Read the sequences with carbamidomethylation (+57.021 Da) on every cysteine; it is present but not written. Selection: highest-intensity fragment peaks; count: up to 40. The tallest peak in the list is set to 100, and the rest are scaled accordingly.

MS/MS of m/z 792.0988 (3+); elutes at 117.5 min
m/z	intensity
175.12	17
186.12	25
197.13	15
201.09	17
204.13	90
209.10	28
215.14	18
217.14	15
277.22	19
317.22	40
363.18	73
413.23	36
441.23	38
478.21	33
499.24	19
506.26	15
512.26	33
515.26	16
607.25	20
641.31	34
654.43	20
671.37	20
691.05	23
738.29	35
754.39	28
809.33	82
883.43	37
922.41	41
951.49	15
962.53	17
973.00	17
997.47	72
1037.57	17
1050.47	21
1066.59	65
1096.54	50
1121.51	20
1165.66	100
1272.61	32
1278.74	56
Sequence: FGVHAELENVIVSYRETILGK (0.99)
Mods: none; Formula: C108H172N28O32; Precursor mass error: +2.2 ppm; Explained intensity: 63%; Bonds covered: 13 of 20; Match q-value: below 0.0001
Annotated peaks: 186.12: y2-18, 197.13: internal TI-18, 201.09: internal AE, 204.13: y2, 209.10: internal HA, 215.14: internal TI, 317.22: y3, 413.23: a4, 441.23: b4, 499.24: b9^2, 512.26: b5, 641.31: b6, 691.05: y18^3, 754.39: b7, 883.43: b8, 962.53: y8-17, 973.00: b17^2, 997.47: b9, 1066.59: y9, 1096.54: b10, 1165.66: y10, 1278.74: y11

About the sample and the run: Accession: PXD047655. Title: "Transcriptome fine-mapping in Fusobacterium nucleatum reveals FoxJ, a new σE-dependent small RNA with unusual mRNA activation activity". Derived from Fusobacterium nucleatum subsp. nucleatum ATCC 23726. The digesting enzyme was trypsin. The spectra come from Orbitrap Fusion, and fragmentation was by HCD.